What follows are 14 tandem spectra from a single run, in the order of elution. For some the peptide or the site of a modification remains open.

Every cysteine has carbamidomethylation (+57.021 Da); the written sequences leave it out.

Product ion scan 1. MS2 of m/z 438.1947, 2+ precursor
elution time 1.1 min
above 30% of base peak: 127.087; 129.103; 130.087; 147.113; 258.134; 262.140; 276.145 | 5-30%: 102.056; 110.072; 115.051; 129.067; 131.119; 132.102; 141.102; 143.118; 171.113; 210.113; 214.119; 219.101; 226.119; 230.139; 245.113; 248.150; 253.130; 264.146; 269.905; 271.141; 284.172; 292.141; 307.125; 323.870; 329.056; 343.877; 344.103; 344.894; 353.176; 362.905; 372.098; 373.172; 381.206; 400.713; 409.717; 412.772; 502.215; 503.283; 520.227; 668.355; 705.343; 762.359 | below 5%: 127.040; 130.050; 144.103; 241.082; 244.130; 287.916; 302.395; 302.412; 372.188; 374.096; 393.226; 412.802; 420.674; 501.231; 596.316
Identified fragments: no assignments
First choice: none found
Neutral mass: 874.375 Da

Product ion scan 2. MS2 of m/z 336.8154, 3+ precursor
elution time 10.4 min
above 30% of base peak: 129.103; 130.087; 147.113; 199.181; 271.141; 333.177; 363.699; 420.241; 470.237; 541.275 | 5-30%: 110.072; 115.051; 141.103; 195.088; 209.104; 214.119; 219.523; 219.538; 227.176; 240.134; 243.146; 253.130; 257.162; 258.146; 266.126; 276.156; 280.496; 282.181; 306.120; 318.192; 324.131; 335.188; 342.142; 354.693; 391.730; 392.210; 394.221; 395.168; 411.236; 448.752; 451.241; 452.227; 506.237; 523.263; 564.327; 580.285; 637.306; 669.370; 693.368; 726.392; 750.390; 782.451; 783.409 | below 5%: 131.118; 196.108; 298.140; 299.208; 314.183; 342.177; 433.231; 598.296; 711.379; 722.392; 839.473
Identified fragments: no assignments
First choice: unknown
Neutral mass: 1007.424 Da

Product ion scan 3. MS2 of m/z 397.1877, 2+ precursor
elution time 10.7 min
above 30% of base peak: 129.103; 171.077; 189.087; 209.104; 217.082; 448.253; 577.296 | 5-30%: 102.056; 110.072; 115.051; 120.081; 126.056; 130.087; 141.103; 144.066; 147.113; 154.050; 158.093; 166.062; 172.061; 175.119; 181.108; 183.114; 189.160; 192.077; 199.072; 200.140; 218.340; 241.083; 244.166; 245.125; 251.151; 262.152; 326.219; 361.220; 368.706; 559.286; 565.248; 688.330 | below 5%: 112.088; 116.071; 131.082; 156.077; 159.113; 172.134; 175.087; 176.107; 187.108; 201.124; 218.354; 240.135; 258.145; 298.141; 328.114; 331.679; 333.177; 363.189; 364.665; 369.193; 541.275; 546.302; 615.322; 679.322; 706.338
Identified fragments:
175.12  y1+ +R
262.15  y2+ +S
361.22  y3+ +V
448.25  y4+ +S
577.30  y5+ +E
706.34  y6+ +E
217.08  b2+ +SE
158.09  y1-NH3+
245.13  y2-NH3+
559.29  y5-H2O+
688.33  y6-H2O+
199.07  b2-H2O+
328.11  b3-H2O+
189.09  a2+
159.11  int SV-CO
187.11  int SV
102.06  E immonium
112.09  R-NH3 immonium
First choice: SEESVSR (98%)
Chemical formula: C30H52N10O15 | Monoisotopic mass: 792.3614 Da | Bonds covered: 6 of 6 | Neutral mass: 792.361 Da

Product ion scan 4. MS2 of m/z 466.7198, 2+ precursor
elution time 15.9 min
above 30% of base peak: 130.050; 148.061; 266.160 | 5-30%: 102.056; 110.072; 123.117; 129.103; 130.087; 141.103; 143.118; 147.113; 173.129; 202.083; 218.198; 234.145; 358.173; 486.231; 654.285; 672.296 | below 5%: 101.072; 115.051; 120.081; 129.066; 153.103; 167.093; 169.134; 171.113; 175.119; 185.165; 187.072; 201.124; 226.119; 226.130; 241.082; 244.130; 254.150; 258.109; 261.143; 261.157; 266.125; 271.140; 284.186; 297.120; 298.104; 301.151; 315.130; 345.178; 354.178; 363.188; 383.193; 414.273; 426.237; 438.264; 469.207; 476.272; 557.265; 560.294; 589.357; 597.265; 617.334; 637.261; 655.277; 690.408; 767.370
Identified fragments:
148.06  y1+ +E
261.14  y2+ +I
358.17  b2+ +DK[+114.0429]
486.23  b3+ +Q
672.30  b5+ +EG
130.05  y1-H2O+
469.21  b3-NH3+
597.27  b4-H2O+
654.29  b5-H2O+
767.37  b6-H2O+
297.12  int QEG-H2O
315.13  int QEG
557.27  int K[+114.0429]QEG
101.07  Q immonium
102.06  E immonium
First choice: DK[+114.0429]QEGIE (55%)
Neutral mass: 931.425 Da

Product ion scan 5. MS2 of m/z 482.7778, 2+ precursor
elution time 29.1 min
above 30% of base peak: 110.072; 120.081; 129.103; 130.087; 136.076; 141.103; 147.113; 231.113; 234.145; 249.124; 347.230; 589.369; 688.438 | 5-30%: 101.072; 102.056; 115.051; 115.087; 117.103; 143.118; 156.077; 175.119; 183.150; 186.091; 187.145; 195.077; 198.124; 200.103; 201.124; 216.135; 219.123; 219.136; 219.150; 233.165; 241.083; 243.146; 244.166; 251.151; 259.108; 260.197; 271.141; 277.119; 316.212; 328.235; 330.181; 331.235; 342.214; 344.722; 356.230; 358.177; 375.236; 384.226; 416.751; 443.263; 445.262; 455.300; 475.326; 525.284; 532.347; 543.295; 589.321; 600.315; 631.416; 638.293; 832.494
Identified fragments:
147.11  y1+ +K
234.15  y2+ +S
347.23  y3+ +I
589.37  y4+ +K[+114.0429]
688.44  y5+ +V
344.72  y5++
277.12  b2+ +EF
129.10  y1-H2O+
130.09  y1-NH3+
216.14  y2-H2O+
259.11  b2-H2O+
358.18  b3-H2O+
600.32  b4-H2O+
102.06  a1+
249.12  a2+
201.12  int IS
328.24  int K[+114.0429]I-CO
342.21  int VK[+114.0429]
356.23  int K[+114.0429]I
443.26  int K[+114.0429]IS
455.30  int VK[+114.0429]I
120.08  F immonium
First choice: EFVK[+114.0429]ISK (90%)
Chemical formula: C44H73N11O13 | Monoisotopic mass: 963.5389 Da | Bonds covered: 5 of 6 | Neutral mass: 963.541 Da

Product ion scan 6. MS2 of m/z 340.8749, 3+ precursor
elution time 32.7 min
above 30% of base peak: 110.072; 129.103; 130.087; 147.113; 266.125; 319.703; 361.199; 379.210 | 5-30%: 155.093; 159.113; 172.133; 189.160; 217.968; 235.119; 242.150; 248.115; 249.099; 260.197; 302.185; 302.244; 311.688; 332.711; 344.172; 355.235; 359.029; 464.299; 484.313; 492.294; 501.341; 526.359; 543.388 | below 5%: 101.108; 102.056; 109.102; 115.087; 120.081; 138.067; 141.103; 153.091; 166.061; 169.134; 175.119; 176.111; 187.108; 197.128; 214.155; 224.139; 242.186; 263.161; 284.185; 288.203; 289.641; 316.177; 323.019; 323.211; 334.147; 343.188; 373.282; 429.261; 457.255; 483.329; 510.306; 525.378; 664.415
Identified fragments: no assignments
First choice: no confident match
Neutral mass: 1019.603 Da

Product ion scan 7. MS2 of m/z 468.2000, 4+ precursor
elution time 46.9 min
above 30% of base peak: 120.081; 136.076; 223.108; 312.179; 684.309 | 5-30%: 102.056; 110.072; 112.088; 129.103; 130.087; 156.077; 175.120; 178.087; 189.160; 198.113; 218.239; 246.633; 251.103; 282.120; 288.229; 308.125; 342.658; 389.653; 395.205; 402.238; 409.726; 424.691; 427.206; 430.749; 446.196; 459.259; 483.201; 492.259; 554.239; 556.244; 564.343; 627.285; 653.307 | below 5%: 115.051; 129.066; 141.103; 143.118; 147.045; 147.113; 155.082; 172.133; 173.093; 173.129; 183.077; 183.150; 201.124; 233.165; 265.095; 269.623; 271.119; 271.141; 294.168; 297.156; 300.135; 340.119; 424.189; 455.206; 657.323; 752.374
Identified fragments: no assignments
First choice: none found
Neutral mass: 1868.771 Da
Several fragments fit a peptide of similar m/z: SYGAEDHR (2+), giving y1+ 175.12, b2+ 251.10, b3+ 308.13, y2+ 312.18, y3+ 427.21, y4+ 556.24, y5+ 627.29, y6+ 684.31

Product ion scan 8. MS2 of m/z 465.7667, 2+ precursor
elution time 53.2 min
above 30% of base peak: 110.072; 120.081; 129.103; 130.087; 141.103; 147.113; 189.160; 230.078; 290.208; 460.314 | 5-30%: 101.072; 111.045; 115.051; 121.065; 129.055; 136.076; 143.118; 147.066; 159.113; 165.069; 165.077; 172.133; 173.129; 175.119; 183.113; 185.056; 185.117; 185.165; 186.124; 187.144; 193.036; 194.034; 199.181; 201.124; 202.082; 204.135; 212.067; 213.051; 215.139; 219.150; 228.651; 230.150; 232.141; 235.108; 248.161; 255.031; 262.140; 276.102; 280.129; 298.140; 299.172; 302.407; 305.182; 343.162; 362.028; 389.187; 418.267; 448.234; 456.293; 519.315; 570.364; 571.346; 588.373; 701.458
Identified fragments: no assignments
First choice: no confident match
Neutral mass: 929.519 Da

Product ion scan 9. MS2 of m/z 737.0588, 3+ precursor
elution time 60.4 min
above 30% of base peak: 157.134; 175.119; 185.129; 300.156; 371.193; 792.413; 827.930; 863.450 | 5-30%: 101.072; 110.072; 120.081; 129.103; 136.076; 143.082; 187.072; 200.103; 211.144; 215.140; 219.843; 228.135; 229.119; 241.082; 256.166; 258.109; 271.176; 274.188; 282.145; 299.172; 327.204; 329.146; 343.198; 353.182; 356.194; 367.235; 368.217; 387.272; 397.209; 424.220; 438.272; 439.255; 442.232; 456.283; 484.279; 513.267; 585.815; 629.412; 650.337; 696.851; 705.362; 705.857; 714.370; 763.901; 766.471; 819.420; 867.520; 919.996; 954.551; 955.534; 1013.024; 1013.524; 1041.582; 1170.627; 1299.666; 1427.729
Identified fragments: no assignments
First choice: unidentified
Neutral mass: 2208.155 Da

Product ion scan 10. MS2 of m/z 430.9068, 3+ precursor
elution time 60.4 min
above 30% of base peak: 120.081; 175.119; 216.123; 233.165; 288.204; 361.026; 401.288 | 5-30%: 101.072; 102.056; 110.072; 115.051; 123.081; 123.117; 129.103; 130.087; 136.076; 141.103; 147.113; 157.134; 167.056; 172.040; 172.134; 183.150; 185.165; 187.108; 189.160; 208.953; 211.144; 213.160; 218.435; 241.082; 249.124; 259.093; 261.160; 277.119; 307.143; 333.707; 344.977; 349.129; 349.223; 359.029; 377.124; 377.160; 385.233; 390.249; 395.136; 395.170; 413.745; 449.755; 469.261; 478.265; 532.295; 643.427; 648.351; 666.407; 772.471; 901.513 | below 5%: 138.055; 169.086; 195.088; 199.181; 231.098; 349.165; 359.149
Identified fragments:
175.12  y1+ +R
288.20  y2+ +L
401.29  y3+ +L
643.43  y4+ +K[+114.0429]
772.47  y5+ +E
901.51  y6+ +E
261.16  b2+ +LF
233.17  a2+
102.06  E immonium
120.08  F immonium
First choice: LFEEEK[+114.0429]LLR (95%)
Chemical formula: C58H95N15O18 | Monoisotopic mass: 1289.6980 Da | Bonds covered: 7 of 8 | Neutral mass: 1289.699 Da

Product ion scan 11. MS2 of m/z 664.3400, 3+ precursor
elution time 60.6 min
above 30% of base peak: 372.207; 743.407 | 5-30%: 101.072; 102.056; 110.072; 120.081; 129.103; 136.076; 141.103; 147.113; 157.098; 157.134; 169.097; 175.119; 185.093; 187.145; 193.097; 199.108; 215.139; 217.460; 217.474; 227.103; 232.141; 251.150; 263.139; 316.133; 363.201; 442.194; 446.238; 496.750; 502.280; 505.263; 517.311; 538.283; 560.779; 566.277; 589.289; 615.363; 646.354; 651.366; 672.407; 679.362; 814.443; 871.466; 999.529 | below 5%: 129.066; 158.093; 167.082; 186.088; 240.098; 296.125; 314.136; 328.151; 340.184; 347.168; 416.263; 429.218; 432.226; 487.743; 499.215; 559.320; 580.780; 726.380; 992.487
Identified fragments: no assignments
First choice: no reliable match
Neutral mass: 1989.998 Da

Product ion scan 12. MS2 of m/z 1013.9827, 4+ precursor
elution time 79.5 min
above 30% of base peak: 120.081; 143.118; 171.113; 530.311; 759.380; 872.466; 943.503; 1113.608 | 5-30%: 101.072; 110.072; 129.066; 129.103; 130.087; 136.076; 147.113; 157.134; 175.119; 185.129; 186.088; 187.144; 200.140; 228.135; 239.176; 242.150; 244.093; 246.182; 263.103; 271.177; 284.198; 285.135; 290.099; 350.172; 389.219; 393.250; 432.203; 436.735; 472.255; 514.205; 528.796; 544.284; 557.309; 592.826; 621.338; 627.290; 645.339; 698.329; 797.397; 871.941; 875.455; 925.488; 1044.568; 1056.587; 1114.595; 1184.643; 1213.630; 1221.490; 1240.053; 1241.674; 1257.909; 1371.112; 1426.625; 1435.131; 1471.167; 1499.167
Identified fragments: no assignments
First choice: no peptide assigned
Neutral mass: 4051.902 Da

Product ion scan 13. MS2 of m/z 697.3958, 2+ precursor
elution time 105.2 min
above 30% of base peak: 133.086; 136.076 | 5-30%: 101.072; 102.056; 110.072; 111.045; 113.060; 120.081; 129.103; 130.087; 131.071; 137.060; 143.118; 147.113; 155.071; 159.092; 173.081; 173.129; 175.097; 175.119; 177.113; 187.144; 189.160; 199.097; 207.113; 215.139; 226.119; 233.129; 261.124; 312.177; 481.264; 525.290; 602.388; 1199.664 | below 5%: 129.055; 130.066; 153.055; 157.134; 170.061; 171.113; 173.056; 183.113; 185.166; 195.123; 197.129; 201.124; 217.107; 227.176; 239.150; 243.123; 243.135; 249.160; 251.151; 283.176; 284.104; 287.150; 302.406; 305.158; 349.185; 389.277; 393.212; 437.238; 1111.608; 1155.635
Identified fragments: no assignments
First choice: not identified
Neutral mass: 1392.777 Da

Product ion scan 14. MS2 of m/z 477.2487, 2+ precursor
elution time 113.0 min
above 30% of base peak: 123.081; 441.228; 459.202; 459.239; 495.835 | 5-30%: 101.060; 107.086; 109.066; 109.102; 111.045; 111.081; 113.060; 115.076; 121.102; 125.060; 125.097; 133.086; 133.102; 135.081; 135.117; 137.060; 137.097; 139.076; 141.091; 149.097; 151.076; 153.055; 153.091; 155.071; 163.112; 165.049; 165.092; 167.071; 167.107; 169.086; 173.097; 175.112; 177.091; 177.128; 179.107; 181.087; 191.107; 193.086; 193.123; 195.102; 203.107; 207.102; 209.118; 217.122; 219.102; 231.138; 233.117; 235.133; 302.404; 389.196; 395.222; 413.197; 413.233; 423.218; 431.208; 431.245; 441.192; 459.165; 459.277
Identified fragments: no assignments
First choice: no peptide assigned
Neutral mass: 952.483 Da

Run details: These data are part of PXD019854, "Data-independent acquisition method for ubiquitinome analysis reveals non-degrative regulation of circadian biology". Sample source (organism): Homo sapiens. Sample conditions: strain: U2OS; material: cells; treatment: MG132 (proteasome inhibitor); dose: 10 µM; time: 4 h; medium: DMEM with 10% fetal bovine serum; extract: diGly (K-ε-GG) antibody enrichment; fraction: pool P2. The peptides result from digestion with trypsin. Measured on Q Exactive (HCD).